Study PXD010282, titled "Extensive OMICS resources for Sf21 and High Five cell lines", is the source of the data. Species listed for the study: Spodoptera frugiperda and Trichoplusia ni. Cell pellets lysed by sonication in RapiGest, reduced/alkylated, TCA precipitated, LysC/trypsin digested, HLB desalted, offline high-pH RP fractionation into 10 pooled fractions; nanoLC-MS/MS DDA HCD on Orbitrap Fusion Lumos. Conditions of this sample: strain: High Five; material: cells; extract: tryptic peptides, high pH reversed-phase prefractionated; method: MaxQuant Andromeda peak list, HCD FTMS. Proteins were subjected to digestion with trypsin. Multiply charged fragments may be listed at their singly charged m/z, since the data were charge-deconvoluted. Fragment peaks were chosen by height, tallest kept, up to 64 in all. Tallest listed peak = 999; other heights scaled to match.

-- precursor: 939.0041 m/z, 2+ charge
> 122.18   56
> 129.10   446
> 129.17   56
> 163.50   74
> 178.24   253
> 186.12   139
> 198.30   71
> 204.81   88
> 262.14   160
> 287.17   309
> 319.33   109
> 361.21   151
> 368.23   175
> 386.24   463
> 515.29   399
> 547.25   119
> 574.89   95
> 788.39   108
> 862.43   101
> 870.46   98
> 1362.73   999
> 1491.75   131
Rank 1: TGKVEPSYAQQLTIVDK
Confidence: 90%
Monoisotopic mass: 1875.9942 Da | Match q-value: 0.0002 | Protein: Protein 4.1 homolog isoform X1 (LOC113494423, A0A7E5VJS5) | Location: 1985-2001 | Organism: Trichoplusia ni | Neutral mass: 1875.994 Da | Order taken from the database: T1-K3, P6-Y8, A9-I14, D16-K17
Peaks accounted for:
> 122.18   56 "unassigned"
> 129.10   446 "y(1)-H2O"
> 129.17   56 "unassigned"
> 163.50   74 "unassigned"
> 178.24   253 "unassigned"
> 186.12   139 "int(GK)"
> 198.30   71 "unassigned"
> 204.81   88 "unassigned"
> 262.14   160 "y(2)"
> 287.17   309 "b(3)"
> 319.33   109 "unassigned"
> 361.21   151 "y(3)"
> 368.23   175 "b(4)-H2O"
> 386.24   463 "b(4)"
> 515.29   399 "b(5)"
> 547.25   119 "int(PSYAQ)"
> 574.89   95 "unassigned"
> 788.39   108 "unassigned"
> 862.43   101 "b(8)"
> 870.46   98 "unassigned"
> 1362.73   999 "y(12)"
> 1491.75   131 "y(13)"